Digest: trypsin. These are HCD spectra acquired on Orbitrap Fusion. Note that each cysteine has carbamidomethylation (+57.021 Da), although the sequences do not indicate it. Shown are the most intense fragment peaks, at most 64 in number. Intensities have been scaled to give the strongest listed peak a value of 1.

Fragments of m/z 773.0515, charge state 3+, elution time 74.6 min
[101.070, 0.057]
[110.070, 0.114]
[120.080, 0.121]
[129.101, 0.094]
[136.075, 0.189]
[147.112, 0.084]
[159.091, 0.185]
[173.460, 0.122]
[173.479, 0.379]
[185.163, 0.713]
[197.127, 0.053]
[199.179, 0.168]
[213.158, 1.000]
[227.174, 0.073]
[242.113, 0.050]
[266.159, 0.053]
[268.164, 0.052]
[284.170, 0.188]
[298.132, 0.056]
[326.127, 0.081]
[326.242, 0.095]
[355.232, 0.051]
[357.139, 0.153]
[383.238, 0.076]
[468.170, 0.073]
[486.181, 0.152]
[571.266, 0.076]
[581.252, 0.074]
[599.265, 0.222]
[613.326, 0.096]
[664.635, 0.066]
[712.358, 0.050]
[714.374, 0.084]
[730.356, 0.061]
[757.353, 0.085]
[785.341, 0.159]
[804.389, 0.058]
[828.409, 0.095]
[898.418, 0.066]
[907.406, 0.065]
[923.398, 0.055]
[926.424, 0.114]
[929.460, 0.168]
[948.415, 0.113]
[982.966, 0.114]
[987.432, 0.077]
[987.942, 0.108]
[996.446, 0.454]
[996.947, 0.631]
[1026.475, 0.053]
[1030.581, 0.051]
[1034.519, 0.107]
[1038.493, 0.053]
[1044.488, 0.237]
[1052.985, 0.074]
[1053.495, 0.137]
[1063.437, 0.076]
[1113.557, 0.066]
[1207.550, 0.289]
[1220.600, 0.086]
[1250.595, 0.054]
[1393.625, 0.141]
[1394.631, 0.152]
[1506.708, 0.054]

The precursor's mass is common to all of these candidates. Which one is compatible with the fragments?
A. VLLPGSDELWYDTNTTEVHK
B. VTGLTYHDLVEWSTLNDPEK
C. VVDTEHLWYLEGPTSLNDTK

Candidate A. For the b and y ions, the match counts are 15 for A, 1 for B and 1 for C.

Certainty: 0.99
Peaks accounted for: y1 (147.112), y2 (284.170), y3 (383.238), y5 (613.326), y6 (714.374), y7 (828.409), y8 (929.460), y9 (1044.488), y10 (1207.550), y11 (1393.625), y12 (1506.708), y17++ (996.446), y17+++ (664.635), y18++ (1052.985), b2 (213.158), b3 (326.242), y1-H2O (129.101), y2-H2O (266.159), y9-H2O (1026.475), y17-H2O++ (987.432), y17-NH3++ (987.942), a2 (185.163), int(LL-CO) (199.179), int(LL) (227.174), int(PGS) (242.113), int(LPG) (268.164), int(PGSD) (357.139), int(PGSDE) (486.181), int(PGSDEL) (599.265), immonium H (110.070), immonium Y (136.075), immonium W (159.091), y17++ M+1 (996.947), y18++ M+1 (1053.495), y11 M+1 (1394.631)